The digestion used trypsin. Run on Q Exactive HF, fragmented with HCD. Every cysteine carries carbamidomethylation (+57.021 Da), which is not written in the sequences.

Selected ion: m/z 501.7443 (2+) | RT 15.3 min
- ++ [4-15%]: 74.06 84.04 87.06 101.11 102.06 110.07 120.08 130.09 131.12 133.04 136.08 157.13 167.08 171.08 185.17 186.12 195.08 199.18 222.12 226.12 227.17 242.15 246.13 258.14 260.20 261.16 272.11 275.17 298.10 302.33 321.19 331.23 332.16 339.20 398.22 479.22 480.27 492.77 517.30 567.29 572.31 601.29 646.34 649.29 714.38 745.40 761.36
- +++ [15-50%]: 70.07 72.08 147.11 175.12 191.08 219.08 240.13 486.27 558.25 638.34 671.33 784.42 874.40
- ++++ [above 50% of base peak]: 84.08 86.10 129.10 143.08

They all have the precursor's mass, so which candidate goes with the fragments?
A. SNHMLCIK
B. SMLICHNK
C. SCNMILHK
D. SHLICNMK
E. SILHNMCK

The answer is B. The b and y ion matches total 2 for A, 8 for B, 2 for C, 1 for D and 1 for E.

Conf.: 0.99
Identified fragments: 129.10 y1-18 | 86.10 immonium L/I | 84.08 immonium K-17 | 191.08 a2 | 219.08 b2 | 147.11 y1 | 558.25 y4 | 784.42 y6 | 671.33 y5 | 130.09 y1-17 | 398.22 y3 | 332.16 b3 | 261.16 y2 | 110.07 immonium H | 101.11 immonium K | 133.04 immonium C(cam) | 87.06 immonium N
Likely also present: KCLDPVDR, charge 2, m/z 501.76; its peaks: 175.12 y1 | 486.27 y4 | 601.29 y5 | 714.38 y6 | 874.40 y7